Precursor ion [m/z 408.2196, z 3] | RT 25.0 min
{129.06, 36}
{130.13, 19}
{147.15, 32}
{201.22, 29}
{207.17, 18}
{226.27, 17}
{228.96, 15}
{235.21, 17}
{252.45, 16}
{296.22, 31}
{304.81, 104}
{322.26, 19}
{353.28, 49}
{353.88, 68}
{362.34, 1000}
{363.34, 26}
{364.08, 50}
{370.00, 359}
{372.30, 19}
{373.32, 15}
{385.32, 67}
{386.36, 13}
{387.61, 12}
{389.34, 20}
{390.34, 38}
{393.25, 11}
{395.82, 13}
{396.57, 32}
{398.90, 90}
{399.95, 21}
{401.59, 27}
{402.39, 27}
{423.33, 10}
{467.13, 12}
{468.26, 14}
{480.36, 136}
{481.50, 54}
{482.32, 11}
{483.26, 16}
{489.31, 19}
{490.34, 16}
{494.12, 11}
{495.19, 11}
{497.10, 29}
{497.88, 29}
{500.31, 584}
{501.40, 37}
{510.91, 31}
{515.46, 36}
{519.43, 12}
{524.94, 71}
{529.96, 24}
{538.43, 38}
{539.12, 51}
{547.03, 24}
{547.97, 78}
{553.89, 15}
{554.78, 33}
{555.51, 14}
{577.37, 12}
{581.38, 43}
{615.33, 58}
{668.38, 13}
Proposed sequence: DIRDDKGYLK
Confidence in the match: 99%
Other contenders: nothing close
Mods: none
Precursor mass error: +1.3 ppm
Intensity explained: 64%
Source protein: Band 7 domain-containing protein (A0A8W8L8X3)
Neutral mass: 1221.637 Da
Residues whose order the peaks leave open: I2-R3, G7-L9
Interpreted peaks: {"y1": 147.15, "a2": 201.22, "y5++": 304.81, "y6++": 362.34, "y9+++": 370.00, "b3": 385.32, "b3 13C": 386.36, "y4": 480.36, "y4 13C": 481.50, "b4": 500.31, "b4 13C": 501.40, "b5": 615.33}

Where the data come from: Organism: Magallana gigas. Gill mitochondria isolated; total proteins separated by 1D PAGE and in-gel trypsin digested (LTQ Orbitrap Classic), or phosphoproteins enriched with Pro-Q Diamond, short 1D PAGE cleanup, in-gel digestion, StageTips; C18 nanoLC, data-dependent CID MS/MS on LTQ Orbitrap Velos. The sample: material: gill mitochondria. The proteins had been digested by trypsin. Fragmentation type: CID. The fragment scans are low resolution (about ±0.5 m/z).